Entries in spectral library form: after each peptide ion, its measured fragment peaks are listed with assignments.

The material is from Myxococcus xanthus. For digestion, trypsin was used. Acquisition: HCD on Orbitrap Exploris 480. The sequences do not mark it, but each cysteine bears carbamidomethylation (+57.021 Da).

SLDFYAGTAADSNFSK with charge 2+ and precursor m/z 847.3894
- 263.103:13 DF internal
- 283.143:13 FY-CO internal
- 310.158:11
- 311.136:8 FY internal
- 315.166:11
- 316.150:83 b3
- 381.212:8 y3
- 426.164:11 DFY internal
- 428.248:5
- 434.192:6
- 435.224:20 a4
- 445.208:7 b4-H2O
- 463.219:17 b4
- 495.175:6
- 495.267:6
- 497.200:5 DFYA internal
- 546.300:9
- 581.265:5
- 582.288:23 y5
- 598.287:11 a5
- 608.274:9 b5-H2O
- 626.280:7 b5
- 659.383:5
- 679.306:6 b6-H2O
- 697.315:20 b6
- 746.422:15
- 768.353:25 y7
- 839.389:33 y8
- 859.499:10
- 940.436:20 y9
- 979.445:11 b10-H2O
- 987.565:5
- 997.458:97 b10
- 1050.486:12 y11-H2O
- 1068.495:100 y11
- 1074.588:9
- 1213.546:6 y12-H2O
- 1231.559:50 y12
- 1378.630:12 y13
- 1493.655:13 y14
Certainty: high